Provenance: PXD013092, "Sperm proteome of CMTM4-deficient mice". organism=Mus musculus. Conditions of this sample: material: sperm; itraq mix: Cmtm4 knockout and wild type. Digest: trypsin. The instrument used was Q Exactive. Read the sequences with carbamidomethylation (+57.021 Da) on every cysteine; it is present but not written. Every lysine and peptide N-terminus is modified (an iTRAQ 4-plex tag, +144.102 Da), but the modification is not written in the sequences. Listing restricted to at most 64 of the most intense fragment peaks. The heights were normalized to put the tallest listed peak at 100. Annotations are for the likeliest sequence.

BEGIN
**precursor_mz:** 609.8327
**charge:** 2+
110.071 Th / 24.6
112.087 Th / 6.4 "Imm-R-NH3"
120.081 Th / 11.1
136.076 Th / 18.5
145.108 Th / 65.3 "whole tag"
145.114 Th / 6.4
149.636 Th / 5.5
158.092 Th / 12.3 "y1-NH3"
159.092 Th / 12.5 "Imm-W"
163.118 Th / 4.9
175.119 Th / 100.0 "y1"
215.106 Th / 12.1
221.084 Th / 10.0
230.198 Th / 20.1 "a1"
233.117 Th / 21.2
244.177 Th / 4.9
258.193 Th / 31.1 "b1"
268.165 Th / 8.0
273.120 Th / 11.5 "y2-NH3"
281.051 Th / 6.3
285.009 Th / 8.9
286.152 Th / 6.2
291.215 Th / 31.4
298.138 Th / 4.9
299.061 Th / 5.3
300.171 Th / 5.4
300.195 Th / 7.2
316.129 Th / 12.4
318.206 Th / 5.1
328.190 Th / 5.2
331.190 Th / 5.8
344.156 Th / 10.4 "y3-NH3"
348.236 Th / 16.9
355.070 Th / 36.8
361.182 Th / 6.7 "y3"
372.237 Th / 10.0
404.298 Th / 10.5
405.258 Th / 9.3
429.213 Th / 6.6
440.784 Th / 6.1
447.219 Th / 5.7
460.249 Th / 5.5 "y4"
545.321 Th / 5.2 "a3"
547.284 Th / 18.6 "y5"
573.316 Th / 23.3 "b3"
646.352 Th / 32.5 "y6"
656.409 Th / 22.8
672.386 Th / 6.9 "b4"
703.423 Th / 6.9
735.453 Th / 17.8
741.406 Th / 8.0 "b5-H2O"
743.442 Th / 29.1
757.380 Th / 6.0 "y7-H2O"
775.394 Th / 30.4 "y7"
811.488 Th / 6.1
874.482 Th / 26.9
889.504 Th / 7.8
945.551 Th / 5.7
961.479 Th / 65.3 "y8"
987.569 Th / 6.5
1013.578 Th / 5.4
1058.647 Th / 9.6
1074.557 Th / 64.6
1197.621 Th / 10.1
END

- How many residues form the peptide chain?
  Residues: 9.

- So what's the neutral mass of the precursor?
  1217.651 Da [(m/z − 1.00728) × 2].

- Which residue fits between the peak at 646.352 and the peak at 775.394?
  They sit 129.042 apart, and that matches glutamate (E) (residue mass 129.043).

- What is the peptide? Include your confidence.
  1. LWEVSVADR	99%

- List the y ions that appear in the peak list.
  y1, y3, y4, y5, y6, y7 and y8.